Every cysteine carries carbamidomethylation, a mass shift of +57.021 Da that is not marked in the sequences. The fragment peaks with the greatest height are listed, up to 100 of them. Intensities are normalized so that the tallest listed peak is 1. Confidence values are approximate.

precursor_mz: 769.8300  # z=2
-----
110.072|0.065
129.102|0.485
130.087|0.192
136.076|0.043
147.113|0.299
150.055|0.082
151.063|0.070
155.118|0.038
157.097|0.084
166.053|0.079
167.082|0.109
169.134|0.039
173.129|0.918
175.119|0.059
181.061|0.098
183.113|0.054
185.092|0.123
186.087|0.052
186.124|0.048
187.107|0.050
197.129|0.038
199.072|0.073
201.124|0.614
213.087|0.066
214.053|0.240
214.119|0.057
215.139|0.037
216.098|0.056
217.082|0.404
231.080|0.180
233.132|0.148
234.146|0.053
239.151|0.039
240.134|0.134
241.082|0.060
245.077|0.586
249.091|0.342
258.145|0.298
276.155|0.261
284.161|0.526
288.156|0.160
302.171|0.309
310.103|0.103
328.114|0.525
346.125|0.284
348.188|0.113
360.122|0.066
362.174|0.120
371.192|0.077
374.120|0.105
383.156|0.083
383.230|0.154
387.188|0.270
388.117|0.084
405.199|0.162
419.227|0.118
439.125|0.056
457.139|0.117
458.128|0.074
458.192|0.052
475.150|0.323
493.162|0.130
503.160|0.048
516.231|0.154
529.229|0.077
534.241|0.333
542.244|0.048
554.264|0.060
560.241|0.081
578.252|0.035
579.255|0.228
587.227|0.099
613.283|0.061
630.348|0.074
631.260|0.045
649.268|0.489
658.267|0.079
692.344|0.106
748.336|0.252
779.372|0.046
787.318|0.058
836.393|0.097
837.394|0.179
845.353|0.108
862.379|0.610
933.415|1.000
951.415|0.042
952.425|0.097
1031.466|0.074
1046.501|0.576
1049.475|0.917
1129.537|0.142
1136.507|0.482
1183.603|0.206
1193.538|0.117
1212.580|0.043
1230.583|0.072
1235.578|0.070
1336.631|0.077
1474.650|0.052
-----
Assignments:
y1 +K: 147.113
y2 +E: 276.155
y3 +E: 405.199
y4 +E: 534.241
y5 +D: 649.268
y6 +V: 748.336
y7 +N: 862.379
y8 +A: 933.415
y9 +L: 1046.501
y10 +M[+15.9949]: 1193.538
b2 +DE: 245.077
b3 +T: 346.125
b4 +M[+15.9949]: 493.162
y1-H2O: 129.102
y1-NH3: 130.087
y2-H2O: 258.145
y3-H2O: 387.188
y4-H2O: 516.231
y5-H2O: 631.260
y7-NH3: 845.353
y10-CH4SO: 1129.537
y11-CH4SO: 1230.583
b3-H2O: 328.114
b4-H2O: 475.150
b5-CH4SO: 542.244
b6-CH4SO: 613.283
a2: 217.082
int(AN): 186.087
int(NV-CO): 186.124
int(NV): 214.119
int(TM[+15.9949]-H2O): 231.080
int(TM[+15.9949]): 249.091
int(TM[+15.9949]L): 362.174
int(DEE): 374.120
int(NVDE): 458.192
int(DEEE): 503.160
Match: DETM[+15.9949]LANVDEEEK (prob. 0.99)
PTMs: oxidation on M4; Error: +0.0 ppm; Intensity explained: 51%; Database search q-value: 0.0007; Protein match: Probable ribosome production factor 1 (LOC118262619, A0A9R0EFQ5); Protein positions: 36-48; Residues the ladder does not order: D1-E2

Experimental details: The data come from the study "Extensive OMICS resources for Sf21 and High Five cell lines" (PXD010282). The study covers Spodoptera frugiperda and Trichoplusia ni. Experimental condition: strain: Sf21; material: cells; extract: tryptic peptides, high pH reversed-phase prefractionated; method: MaxQuant Andromeda peak list, HCD FTMS. Digestion was done with trypsin. Fragments with a clear isotope pattern were recalculated as singly charged ions.